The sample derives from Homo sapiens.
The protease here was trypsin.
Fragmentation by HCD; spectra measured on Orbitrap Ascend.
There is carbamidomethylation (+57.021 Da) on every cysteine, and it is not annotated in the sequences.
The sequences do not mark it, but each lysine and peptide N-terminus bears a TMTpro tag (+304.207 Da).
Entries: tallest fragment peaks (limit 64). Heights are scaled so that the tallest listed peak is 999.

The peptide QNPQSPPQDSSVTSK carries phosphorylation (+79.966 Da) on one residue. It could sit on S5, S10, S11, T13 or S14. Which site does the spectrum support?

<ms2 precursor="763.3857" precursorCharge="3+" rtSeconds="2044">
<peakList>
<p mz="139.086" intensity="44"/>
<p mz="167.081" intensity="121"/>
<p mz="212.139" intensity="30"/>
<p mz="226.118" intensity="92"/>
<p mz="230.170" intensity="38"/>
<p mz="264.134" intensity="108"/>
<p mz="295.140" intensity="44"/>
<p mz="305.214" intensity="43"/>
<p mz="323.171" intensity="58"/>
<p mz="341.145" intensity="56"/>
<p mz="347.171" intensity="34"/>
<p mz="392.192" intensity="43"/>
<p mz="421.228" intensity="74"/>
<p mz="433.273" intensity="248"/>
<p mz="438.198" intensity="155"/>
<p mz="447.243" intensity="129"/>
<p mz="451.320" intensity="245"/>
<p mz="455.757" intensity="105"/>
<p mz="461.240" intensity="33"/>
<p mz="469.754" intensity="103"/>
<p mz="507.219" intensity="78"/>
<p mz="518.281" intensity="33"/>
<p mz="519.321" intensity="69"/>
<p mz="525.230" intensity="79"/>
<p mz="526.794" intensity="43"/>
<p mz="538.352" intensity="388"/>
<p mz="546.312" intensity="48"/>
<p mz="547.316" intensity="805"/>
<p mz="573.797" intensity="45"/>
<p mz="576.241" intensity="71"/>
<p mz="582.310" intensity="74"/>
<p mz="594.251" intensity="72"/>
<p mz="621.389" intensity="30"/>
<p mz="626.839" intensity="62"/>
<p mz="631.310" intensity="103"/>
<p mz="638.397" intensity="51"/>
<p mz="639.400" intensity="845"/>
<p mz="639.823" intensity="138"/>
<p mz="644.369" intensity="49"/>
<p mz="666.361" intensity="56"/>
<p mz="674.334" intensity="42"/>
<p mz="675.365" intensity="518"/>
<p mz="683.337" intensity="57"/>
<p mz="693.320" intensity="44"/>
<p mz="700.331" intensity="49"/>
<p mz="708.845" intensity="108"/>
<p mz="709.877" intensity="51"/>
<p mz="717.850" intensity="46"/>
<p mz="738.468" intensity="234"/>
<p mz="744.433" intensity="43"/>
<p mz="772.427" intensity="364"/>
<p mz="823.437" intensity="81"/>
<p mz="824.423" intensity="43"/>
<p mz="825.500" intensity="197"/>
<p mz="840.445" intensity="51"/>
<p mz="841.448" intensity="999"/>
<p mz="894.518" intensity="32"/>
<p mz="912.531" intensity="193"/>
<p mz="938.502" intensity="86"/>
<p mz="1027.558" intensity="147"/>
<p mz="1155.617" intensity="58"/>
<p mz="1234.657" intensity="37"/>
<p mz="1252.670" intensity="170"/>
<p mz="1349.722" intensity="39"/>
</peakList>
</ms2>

Site assignment: S5 (QNPQS(+79.97)PPQDSSVTSK). S5 fits y10++ at 675.365, y6 at 912.531 and y9 at 1252.670; the alternative, S10, fails to. S5 fits y10++ at 675.365, y5 at 825.500 and y6 at 912.531; the alternative, S11, fails to. What is seen for y3 at 639.400, y10++ at 675.365 and y4 at 738.468 fits S5 and does not fit T13.

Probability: 99%
Explained peaks: 451.32 (y1), 538.35 (y2), 639.40 (y3), 738.47 (y4), 825.50 (y5), 912.53 (y6), 1027.56 (y7), 1155.62 (y8), 1252.67 (y9), 626.84 (y9++), 1349.72 (y10), 675.37 (y10++), 433.27 (b1), 547.32 (b2), 644.37 (b3), 772.43 (b4), 621.39 (y3-H2O), 894.52 (y6-H2O), 1234.66 (y9-H2O), 666.36 (y10-H2O++), 709.88 (y11-H3PO4++), 841.45 (b5-H3PO4), 938.50 (b6-H3PO4), 519.32 (a2), 744.43 (a4), 226.12 (int. PQ), 323.17 (int. PPQ), 341.15 (int. PQD), 438.20 (int. PPQD), 525.23 (int. PPQDS), 305.21 (intact tag)